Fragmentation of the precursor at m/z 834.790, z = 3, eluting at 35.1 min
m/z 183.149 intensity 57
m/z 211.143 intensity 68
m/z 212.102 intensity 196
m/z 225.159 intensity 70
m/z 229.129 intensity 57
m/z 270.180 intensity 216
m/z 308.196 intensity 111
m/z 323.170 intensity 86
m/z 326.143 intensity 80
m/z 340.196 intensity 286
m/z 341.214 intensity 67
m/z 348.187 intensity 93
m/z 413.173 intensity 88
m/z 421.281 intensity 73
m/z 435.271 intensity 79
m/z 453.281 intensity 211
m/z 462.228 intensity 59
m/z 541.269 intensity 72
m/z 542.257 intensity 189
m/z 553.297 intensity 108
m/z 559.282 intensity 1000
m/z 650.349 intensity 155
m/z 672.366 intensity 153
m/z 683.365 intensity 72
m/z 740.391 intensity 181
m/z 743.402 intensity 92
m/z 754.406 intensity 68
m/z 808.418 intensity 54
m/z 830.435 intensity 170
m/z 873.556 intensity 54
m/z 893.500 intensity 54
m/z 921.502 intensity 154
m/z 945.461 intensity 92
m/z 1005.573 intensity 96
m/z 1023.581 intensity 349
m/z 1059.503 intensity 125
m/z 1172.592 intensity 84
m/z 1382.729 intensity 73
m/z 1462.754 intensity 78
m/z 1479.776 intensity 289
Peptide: GLVATEPNKLPPLLNDSALPNNSK
Chance of being right: 0.99
PTMs: none
Chemical formula: C110H184N30O36
Bond coverage: 13 of 23
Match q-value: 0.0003
Source protein: Putative transcription factor SEF1 (SEF1, P34228)
Position in protein: 224-247
Species: Saccharomyces cerevisiae
Residues the ladder does not order: G1-V3, T5-L10, P12-L13, N22-K24
Fragment assignments:
| m/z | ion |
|---|---|
| 183.149 | internal LP-CO |
| 211.143 | internal LP |
| 212.102 | internal PN |
| 270.180 | b3+ |
| 308.196 | internal LPP |
| 326.143 | internal PNN |
| 340.196 | internal PNK |
| 341.214 | b4+ |
| 348.187 | y3+ |
| 413.173 | internal PNNS |
| 421.281 | internal LPPL |
| 453.281 | internal PNKL |
| 462.228 | y4+ |
| 541.269 | y5-H2O+ |
| 542.257 | y5-NH3+ |
| 553.297 | b6-H2O+ |
| 559.282 | y5+ |
| 650.349 | b7-H2O+ |
| 672.366 | y6+ |
| 740.391 | y14++ |
| 743.402 | y7+ |
| 830.435 | y8+ |
| 945.461 | y9+ |
| 1005.573 | b10-H2O+ |
| 1023.581 | b10+ |
| 1059.503 | y10+ |
| 1172.592 | y11+ |
| 1382.729 | y13+ |
| 1462.754 | y14-NH3+ |
| 1479.776 | y14+ |

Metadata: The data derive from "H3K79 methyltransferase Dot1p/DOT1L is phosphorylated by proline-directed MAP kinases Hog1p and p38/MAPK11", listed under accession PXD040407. The sample was sourced from Saccharomyces cerevisiae. The study maps sites on the H3K79 methyltransferase Dot1p that are phosphorylated by the MAP kinase Hog1p, using in vitro kinase assays with dead-kinase controls (Hog1p-K52R, Hog1p-D144A) to rule out co-purified kinases. This entry holds one run: Dot1p purified from a yeast hog1 slt2 double-knockout strain. The digestion used trypsin. Acquired on Q Exactive HF.